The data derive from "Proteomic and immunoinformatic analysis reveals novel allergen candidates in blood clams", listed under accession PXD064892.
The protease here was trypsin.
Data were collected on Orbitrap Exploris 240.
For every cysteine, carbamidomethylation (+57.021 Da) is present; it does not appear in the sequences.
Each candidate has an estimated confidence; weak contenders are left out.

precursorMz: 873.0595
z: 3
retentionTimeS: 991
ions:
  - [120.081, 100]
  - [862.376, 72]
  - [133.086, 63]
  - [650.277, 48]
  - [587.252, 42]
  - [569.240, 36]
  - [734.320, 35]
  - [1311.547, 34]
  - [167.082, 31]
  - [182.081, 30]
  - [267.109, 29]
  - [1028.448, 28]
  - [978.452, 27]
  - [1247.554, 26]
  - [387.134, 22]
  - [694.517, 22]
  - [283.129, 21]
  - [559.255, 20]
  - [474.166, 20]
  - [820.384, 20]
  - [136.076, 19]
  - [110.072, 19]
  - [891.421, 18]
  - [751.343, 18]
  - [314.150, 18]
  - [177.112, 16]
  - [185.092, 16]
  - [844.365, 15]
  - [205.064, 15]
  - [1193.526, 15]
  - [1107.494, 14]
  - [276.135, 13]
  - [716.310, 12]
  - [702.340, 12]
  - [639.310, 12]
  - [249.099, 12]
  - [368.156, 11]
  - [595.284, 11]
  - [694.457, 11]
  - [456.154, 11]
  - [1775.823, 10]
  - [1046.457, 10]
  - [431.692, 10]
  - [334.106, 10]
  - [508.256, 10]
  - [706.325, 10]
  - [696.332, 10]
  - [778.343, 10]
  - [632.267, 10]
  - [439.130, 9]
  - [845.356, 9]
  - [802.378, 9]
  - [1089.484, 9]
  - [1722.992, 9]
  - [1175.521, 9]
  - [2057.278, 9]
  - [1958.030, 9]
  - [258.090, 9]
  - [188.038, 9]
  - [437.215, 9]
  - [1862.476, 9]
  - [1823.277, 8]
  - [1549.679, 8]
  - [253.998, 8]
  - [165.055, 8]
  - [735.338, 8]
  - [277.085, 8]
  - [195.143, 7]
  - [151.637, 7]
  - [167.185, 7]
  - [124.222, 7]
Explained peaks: y1+ +Y 182.081, y2+ +T 283.129, y5+ +HET 650.277, y7+ +GI 820.384, y8+ +A 891.421, y9+ +S 978.452, y10+ +E 1107.494, y12+ +GM[+15.9949] 1311.547, b2+ +CP 258.090, b3+ +E 387.134, b4+ +S 474.166, b5+ +L 587.252, b6+ +F 734.320, b7+ +Q 862.376, b9+ +PS 1046.457, b10+ +F 1193.526, y5-H2O+ 632.267, y7-H2O+ 802.378, y8-H2O++ 437.215, y10-H2O+ 1089.484, y12-CH4SO+ 1247.554, b4-H2O+ 456.154, b5-H2O+ 569.240, b6-H2O+ 716.310, b7-H2O+ 844.365, b7-NH3+ 845.356, b9-H2O+ 1028.448, b10-H2O+ 1175.521, a5+ 559.255, a6+ 706.325, internal PS-H2O 167.082, internal PS 185.092, internal GM[+15.9949] 205.064, internal HE-H2O 249.099, internal HE 267.109, internal FQ 276.135, internal M[+15.9949]E 277.085, internal GM[+15.9949]E 334.106, internal HET 368.156, imm(H) 110.072, imm(F) 120.081, imm(Y) 136.076
Call: CPESLFQPSFLGM[+15.9949]ESAGIHETTY
Conf.: 99%
Modifications: oxidation on M13
Mass error: +2.1 ppm
Intensity explained: 73%
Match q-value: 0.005
Cleavage: one end was not made by the enzyme